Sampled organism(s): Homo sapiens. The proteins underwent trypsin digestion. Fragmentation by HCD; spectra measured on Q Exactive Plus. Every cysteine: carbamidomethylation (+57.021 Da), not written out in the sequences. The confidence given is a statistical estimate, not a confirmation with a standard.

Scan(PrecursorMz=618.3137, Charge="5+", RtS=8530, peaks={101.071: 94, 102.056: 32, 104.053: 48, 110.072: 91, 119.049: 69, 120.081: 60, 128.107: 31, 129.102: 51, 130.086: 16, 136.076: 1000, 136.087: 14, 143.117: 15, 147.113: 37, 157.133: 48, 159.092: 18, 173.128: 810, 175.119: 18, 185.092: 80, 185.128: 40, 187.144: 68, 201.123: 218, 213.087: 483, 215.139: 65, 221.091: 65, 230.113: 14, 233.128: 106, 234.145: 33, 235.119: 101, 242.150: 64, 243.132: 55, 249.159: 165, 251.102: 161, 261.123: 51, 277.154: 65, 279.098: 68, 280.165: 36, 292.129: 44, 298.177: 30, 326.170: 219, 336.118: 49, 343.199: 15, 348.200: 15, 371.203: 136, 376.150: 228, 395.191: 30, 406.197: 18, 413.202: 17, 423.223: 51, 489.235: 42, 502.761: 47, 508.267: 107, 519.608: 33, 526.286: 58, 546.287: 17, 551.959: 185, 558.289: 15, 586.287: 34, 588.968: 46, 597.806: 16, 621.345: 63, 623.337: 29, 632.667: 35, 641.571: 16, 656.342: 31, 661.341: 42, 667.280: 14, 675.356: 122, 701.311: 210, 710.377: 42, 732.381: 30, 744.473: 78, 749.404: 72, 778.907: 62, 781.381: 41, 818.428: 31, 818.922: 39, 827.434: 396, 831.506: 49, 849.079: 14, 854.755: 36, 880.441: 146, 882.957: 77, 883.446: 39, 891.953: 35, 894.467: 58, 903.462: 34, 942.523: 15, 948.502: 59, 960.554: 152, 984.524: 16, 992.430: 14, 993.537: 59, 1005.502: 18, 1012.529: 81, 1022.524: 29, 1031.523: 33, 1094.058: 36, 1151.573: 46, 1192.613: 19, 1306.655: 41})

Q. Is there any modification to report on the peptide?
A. No, none to report.

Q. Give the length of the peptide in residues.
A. Residue count: 27.

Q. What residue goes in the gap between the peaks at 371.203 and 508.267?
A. The match is histidine (H): gap 137.064, residue mass 137.059.

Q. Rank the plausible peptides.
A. SLPDLPYDYGALEPHINAQIMQLHHSK (99%)

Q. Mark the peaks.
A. y1 = 147.113, y2 = 234.145, y3 = 371.203, y4 = 508.267, y5 = 621.345, y6 = 749.404, y7 = 880.441, y8 = 993.537, y10 = 1192.613, y11 = 1306.655, y12++ = 710.377, y13++ = 778.907, y13+++ = 519.608, y14++ = 827.434, y14+++ = 551.959, y15++ = 891.953, y16++ = 948.502, y16+++ = 632.667, y17+++ = 656.342, y18++ = 1012.529, y18+++ = 675.356, y19++ = 1094.058, y20++ = 1151.573, y22+++ = 854.755, b2 = 201.123, b3 = 298.177, b4 = 413.202, b5 = 526.286, b6 = 623.337, y1-H2O = 129.102, y1-NH3 = 130.086, y6-NH3 = 732.381, y14-H2O++ = 818.428, y14-NH3++ = 818.922, y15-H2O++ = 882.957, y15-NH3++ = 883.446, b3-H2O = 280.165, b4-H2O = 395.191, a2 = 173.128, AL-CO internal = 157.133, PD-CO internal = 185.092, AL internal = 185.128, PD internal = 213.087, LE-CO internal = 215.139, YG internal = 221.091, PY-CO internal = 233.128, PH internal = 235.119, QI internal = 242.150, LE internal = 243.132, YD-CO internal = 251.102, PY internal = 261.123, YD internal = 279.098, YGA internal = 292.129, LPD internal = 326.170, DYG internal = 336.118, PHI internal = 348.200, PYD internal = 376.150, PDLP internal = 423.223, DLPY internal = 489.235, PDLPY internal = 586.287, PHINAQ internal = 661.341, PDLPYD internal = 701.311, imm(Q) = 101.071, imm(E) = 102.056, imm(M) = 104.053, imm(H) = 110.072, imm(Y) = 136.076

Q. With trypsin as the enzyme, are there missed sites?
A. Missed cleavages: none.

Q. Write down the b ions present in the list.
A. b2, b3, b4, b5 and b6.